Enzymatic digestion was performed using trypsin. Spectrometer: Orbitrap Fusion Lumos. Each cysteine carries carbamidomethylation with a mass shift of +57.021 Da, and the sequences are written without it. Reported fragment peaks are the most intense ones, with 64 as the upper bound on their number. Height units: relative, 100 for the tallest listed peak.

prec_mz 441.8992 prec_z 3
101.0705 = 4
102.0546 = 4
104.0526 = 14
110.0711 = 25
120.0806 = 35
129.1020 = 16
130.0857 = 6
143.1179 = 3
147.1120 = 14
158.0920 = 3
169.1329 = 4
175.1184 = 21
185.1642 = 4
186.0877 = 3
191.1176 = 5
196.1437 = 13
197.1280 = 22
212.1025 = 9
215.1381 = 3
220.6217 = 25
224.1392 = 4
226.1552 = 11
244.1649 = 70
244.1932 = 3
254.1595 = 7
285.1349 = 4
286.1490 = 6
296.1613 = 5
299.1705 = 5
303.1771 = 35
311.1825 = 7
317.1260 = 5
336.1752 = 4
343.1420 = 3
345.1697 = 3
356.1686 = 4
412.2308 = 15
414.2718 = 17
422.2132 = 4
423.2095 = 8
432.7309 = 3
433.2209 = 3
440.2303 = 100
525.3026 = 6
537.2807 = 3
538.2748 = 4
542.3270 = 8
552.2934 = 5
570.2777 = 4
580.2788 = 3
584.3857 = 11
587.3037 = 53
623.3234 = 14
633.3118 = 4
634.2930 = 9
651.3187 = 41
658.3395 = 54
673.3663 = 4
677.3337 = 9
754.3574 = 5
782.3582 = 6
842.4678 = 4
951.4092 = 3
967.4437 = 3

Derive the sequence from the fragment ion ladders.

The neutral mass is 1322.676 Da for the 3+ precursor at m/z 441.8992.

The y series is read from the C-terminus and starts from water plus a proton (19.018):
y1 147.1120: +128.0942 = K
y2 244.1649: +97.0529 = P
y4 414.2718: +170.1069 = a gap that may be A + V, or G + L/I (this step gives no order)
y5 542.3270: +128.0552 = Q
y6 673.3663: +131.0393 = M
How far from the last y ion to MH+? 650.32 = a gap, left open

For the b series, read from the N-terminus and start from a proton (1.007):
b2 254.1595: +253.1522 = a gap that may be P + R (this step gives no order)
b3 311.1825: +57.0230 = G
b4 440.2303: +129.0478 = E
b5 537.2807: +97.0504 = P
b6 651.3187: +114.0380 = N
b7 782.3582: +131.0395 = M
b9 967.4437: +185.0855 = a gap that may be A + N, or G + Q (this step gives no order)
Between the last b ion and the whole peptide (MH+ - H2O): 338.23 = a gap, left open

Joining the ladders at b 967.4437 and y 414.2718: 57.03 = G
Joining the ladders at b 967.4437 and y 244.1649: 113.08 = L/I

The steps fix (253.1522 Da)GEPNMQGLPK, where a mass stands for residues that they leave open. Read L as L or I.

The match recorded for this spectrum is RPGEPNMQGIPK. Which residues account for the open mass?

253.1522 Da is RP, whose residues add up to 253.154.
Peptide mass: 1322.677 Da (calculated).

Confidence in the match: high, 99%
Peak identities:
101.0705 imm Q
102.0546 imm E
104.0526 imm M
129.1020 y1-H2O
130.0857 y1-NH3
147.1120 y1
158.0920 int(QG-CO)
186.0877 int(QG)
212.1025 b4-NH3^2
226.1552 y2-H2O
244.1649 y2
254.1595 b2
299.1705 int(QGI)
311.1825 b3
317.1260 int(MQG)
343.1420 int(PNM)
412.2308 a4
414.2718 y4
422.2132 b4-H2O
440.2303 b4
525.3026 y5-NH3
537.2807 b5
542.3270 y5
580.2788 b11-H2O^2
623.3234 a6
633.3118 b6-H2O
634.2930 b6-NH3
651.3187 b6
673.3663 y6
782.3582 b7
967.4437 b9